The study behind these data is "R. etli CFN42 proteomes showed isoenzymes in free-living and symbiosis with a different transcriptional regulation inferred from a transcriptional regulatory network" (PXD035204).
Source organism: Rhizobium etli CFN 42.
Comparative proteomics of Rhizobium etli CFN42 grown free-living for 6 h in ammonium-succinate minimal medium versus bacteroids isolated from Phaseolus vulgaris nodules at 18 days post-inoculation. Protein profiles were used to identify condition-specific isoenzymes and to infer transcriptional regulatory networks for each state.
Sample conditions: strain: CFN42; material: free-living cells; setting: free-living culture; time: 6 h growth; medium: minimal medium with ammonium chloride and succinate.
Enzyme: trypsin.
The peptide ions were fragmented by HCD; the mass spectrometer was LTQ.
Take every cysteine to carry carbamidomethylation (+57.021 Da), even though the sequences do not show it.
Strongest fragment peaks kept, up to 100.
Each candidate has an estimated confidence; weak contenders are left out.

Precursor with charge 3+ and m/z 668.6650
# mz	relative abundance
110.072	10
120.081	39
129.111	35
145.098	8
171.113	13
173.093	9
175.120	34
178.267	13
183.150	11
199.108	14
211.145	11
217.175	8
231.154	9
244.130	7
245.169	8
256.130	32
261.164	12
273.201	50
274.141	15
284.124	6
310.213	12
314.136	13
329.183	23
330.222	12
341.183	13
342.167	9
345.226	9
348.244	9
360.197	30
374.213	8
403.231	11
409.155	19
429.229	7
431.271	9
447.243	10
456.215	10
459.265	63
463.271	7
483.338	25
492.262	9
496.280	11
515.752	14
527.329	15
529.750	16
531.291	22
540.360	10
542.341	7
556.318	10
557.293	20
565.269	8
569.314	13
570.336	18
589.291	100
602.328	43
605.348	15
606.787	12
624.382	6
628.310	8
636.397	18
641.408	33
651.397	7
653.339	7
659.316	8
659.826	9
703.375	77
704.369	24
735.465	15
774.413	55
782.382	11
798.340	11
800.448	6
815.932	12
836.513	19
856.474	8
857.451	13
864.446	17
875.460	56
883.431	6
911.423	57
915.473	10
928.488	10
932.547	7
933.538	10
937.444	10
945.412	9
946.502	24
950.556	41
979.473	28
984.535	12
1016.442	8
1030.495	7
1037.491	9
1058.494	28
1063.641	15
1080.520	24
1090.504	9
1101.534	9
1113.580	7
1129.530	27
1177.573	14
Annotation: 175.120 [y_1 +R]; 403.231 [y_3 +VE]; 531.291 [y_4 +Q]; 602.328 [y_5 +A]; 703.375 [y_6 +T]; 774.413 [y_7 +A]; 875.460 [y_8 +T]; 946.502 [y_9 +A]; 171.113 [b_2 +IG]; 653.339 [b_6]; 782.382 [b_7 +E]; 911.423 [b_8 +E]; 456.215 [b_8 2+]; 1058.494 [b_9 +F]; 529.750 [b_9 2+]; 1129.530 [b_10 +A]; 565.269 [b_10 2+]; 857.451 [y_8-H2O]; 429.229 [y_8-H2O 2+]; 928.488 [y_9-H2O]; 937.444 [y_17-NH3 2+]; 606.787 [b_11-H2O 2+]; 883.431 [a_8]; 1030.495 [a_9]; 1101.534 [a_10]; 244.130 [ATA internal]; 256.130 [TAT-H2O internal]; 274.141 [TAT internal]; 120.081 [immonium F]
Best hit: IGNRPDEEFATATAQVER
Est. probability: 99%
Elemental formula: C84H134N26O31; Matched intensity: 37%; Protein's organism: Rhizobium etli; Stretches of unproven order: I1-G2, N3-D6, V16-E17